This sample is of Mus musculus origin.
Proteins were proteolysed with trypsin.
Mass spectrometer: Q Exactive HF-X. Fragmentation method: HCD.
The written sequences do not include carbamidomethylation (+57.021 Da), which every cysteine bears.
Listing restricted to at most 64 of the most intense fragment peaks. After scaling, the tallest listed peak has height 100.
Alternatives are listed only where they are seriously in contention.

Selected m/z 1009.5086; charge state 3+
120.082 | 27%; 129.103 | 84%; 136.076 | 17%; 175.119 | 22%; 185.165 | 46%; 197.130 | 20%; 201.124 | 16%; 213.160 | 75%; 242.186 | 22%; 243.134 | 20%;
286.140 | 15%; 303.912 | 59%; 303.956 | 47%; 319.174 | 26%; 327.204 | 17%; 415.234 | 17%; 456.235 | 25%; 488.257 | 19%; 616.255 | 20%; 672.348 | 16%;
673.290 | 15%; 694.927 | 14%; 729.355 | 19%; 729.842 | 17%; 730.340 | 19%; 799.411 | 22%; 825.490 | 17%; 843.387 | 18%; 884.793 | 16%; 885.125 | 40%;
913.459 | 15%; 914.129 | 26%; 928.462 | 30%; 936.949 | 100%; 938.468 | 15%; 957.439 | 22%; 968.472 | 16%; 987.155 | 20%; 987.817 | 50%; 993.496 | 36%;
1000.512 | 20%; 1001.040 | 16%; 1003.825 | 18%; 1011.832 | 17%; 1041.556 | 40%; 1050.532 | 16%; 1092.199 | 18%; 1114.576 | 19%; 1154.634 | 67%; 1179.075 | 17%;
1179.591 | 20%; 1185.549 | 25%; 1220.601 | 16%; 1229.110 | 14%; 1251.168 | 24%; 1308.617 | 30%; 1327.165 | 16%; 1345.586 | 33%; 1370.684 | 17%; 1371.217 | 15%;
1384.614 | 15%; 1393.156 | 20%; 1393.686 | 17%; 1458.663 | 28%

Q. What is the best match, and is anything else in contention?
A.
1) LKGIEEEEILPGFILCDLNNLCHSGR | confident, 99%

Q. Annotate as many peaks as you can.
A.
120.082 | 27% imm(F); 129.103 | 84% n/a; 136.076 | 17% n/a; 175.119 | 22% y1; 185.165 | 46% n/a; 197.130 | 20% n/a; 201.124 | 16% n/a; 213.160 | 75% n/a; 242.186 | 22% b2; 243.134 | 20% n/a;
286.140 | 15% n/a; 303.912 | 59% n/a; 303.956 | 47% n/a; 319.174 | 26% y3; 327.204 | 17% n/a; 415.234 | 17% internal-LPGF; 456.235 | 25% y4; 488.257 | 19% n/a; 616.255 | 20% y5; 672.348 | 16% n/a;
673.290 | 15% y11 2+; 694.927 | 14% n/a; 729.355 | 19% y6; 729.842 | 17% y12 2+; 730.340 | 19% y12 2+ M+1; 799.411 | 22% b7; 825.490 | 17% n/a; 843.387 | 18% y7; 884.793 | 16% n/a; 885.125 | 40% n/a;
913.459 | 15% n/a; 914.129 | 26% n/a; 928.462 | 30% b8; 936.949 | 100% y16 2+; 938.468 | 15% n/a; 957.439 | 22% y8; 968.472 | 16% n/a; 987.155 | 20% n/a; 987.817 | 50% n/a; 993.496 | 36% y17 2+;
1000.512 | 20% n/a; 1001.040 | 16% n/a; 1003.825 | 18% p-NH3 3+; 1011.832 | 17% n/a; 1041.556 | 40% b9; 1050.532 | 16% n/a; 1092.199 | 18% n/a; 1114.576 | 19% n/a; 1154.634 | 67% b10; 1179.075 | 17% y20 2+;
1179.591 | 20% n/a; 1185.549 | 25% y10; 1220.601 | 16% n/a; 1229.110 | 14% n/a; 1251.168 | 24% n/a; 1308.617 | 30% n/a; 1327.165 | 16% n/a; 1345.586 | 33% y11; 1370.684 | 17% n/a; 1371.217 | 15% n/a;
1384.614 | 15% n/a; 1393.156 | 20% y24 2+; 1393.686 | 17% n/a; 1458.663 | 28% y12

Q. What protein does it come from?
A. Eukaryotic peptide chain release factor GTP-binding subunit ERF3A (Gspt1, Q8R050), residues 503 to 528.

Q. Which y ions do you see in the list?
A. y1, y3, y4, y5, y6, y7, y8, y10, y11, y12, y16, y17, y20 and y24.

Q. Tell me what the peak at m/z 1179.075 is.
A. m/z 1179.075: y20 2+, the last 20 residues (EEILPGFILCDLNNLCHSGR), charge 2+.